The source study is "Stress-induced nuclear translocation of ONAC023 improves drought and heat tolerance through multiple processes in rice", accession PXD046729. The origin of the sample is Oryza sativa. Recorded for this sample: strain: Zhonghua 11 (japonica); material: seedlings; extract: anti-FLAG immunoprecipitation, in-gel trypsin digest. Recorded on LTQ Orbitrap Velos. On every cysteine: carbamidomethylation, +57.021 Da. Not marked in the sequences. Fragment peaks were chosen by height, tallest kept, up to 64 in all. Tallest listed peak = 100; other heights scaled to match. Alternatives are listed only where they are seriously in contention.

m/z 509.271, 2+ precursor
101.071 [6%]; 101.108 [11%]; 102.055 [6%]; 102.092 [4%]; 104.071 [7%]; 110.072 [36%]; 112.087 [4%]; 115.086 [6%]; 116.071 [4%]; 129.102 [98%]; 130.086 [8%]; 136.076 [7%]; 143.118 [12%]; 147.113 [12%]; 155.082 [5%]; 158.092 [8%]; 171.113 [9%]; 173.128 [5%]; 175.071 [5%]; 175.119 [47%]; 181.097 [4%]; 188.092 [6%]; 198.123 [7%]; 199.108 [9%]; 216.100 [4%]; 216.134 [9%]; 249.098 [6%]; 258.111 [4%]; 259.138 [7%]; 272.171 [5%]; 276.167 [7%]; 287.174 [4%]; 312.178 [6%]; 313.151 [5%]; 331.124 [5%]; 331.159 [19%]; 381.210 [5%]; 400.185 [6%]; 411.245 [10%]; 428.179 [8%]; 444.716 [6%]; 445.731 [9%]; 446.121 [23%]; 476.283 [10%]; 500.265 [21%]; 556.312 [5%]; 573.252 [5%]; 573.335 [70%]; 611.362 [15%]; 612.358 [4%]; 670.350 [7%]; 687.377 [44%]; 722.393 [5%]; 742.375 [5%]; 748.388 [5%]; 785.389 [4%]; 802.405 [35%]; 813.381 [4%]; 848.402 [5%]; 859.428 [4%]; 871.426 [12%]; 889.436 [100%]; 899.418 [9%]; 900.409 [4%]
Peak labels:
175.119	y1 +R
312.178	y2 +H
411.245	y3 +V
802.405	y6 +FM(+15.99)P
889.436	y7 +S
216.134	b2 +KS
158.092	y1-NH3
871.426	y7-H2O
198.123	b2-H2O
199.108	b2-NH3
101.108	a1
500.265	precursor-H2O^2
110.072	immonium H
112.087	immonium R-NH3
Top hit: KSFM(+15.99)PVHR
Match confidence: near certain, 99%
Mods: oxidation on M4 | Chemical formula: C45H72N14O11S | Calculated monoisotopic mass: 1016.5226 Da | Explained intensity: 37% | Backbone bonds with an ion: 5 of 7